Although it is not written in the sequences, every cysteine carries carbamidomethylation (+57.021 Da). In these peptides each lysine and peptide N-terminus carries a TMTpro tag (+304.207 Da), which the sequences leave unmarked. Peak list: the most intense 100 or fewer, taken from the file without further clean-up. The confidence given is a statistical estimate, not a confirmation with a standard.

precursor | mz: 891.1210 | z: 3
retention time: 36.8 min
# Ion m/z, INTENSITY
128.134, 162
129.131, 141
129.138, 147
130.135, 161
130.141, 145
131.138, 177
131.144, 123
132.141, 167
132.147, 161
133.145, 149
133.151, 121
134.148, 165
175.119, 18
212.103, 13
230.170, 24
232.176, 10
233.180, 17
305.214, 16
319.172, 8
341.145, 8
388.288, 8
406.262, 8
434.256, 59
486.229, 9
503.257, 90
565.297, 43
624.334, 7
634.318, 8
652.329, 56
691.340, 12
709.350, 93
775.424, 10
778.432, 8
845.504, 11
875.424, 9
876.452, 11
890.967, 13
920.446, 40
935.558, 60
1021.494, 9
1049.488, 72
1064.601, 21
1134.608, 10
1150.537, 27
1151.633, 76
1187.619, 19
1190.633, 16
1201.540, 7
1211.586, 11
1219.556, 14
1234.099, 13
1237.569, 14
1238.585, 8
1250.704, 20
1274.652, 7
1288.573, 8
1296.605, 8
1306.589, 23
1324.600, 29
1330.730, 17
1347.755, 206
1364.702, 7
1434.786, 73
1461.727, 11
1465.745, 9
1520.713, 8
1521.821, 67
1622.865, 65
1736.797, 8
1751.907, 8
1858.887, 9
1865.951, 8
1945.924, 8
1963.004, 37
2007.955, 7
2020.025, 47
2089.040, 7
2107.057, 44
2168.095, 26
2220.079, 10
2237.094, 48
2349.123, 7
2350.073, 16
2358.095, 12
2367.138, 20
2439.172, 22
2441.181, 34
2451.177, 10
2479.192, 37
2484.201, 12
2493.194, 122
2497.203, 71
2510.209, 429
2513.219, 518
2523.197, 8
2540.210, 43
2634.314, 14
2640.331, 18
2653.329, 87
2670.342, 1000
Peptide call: EMSGPNETSSPVSEKPSGSR
Chance of being right: 0.99
Modified residues: only the fixed ones
Monoisotopic mass: 2670.3416 Da
Mass error: -0.2 ppm
Bond coverage: 17 of 19
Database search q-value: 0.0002
Protein's organism: Rattus norvegicus
Precursor neutral mass: 2670.341 Da
What each peak is:
| m/z | ion |
|---|---|
| 128.134 | tag reporter |
| 129.131 | tag reporter |
| 129.138 | tag reporter |
| 130.135 | tag reporter |
| 130.141 | tag reporter |
| 131.138 | tag reporter |
| 131.144 | tag reporter |
| 132.141 | tag reporter |
| 132.147 | tag reporter |
| 133.145 | tag reporter |
| 133.151 | tag reporter |
| 134.148 | tag reporter |
| 175.119 | y1 |
| 305.214 | intact tag |
| 319.172 | y3 |
| 341.145 | int(PNE) |
| 406.262 | a1 |
| 434.256 | b1 |
| 486.229 | y5-NH3 |
| 503.257 | y5 |
| 565.297 | b2 |
| 624.334 | a3 |
| 634.318 | b3-H2O |
| 652.329 | b3 |
| 691.340 | b4-H2O |
| 709.350 | b4 |
| 845.504 | int(PVSEK) |
| 876.452 | y14++ |
| 920.446 | b6 |
| 935.558 | y6 |
| 1021.494 | a7 |
| 1049.488 | b7 |
| 1064.601 | y7 |
| 1134.608 | y8-NH3 |
| 1150.537 | b8 |
| 1151.633 | y8 |
| 1219.556 | b9-H2O |
| 1237.569 | b9 |
| 1250.704 | y9 |
| 1296.605 | a10 |
| 1306.589 | b10-H2O |
| 1324.600 | b10 |
| 1330.730 | y10-NH3 |
| 1347.755 | y10 |
| 1434.786 | y11 |
| 1520.713 | b12 |
| 1521.821 | y12 |
| 1622.865 | y13 |
| 1736.797 | b14 |
| 1751.907 | y14 |
| 1865.951 | y15 |
| 1963.004 | y16 |
| 2020.025 | y17 |
| 2089.040 | y18-H2O |
| 2107.057 | y18 |
| 2220.079 | y19-H2O |

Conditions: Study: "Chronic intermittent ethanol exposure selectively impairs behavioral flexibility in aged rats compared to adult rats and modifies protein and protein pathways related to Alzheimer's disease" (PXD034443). The analysed material came from Rattus norvegicus. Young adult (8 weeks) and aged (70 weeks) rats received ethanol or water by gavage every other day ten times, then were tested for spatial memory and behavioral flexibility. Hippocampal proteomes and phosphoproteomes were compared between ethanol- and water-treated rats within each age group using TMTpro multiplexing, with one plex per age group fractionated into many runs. Experimental condition: material: hippocampus; time: aged (70 weeks old at start); tmt mix: ethanol gavage and water gavage rats; fraction: 17. Digestion protease: trypsin. Instrument: Q Exactive HF.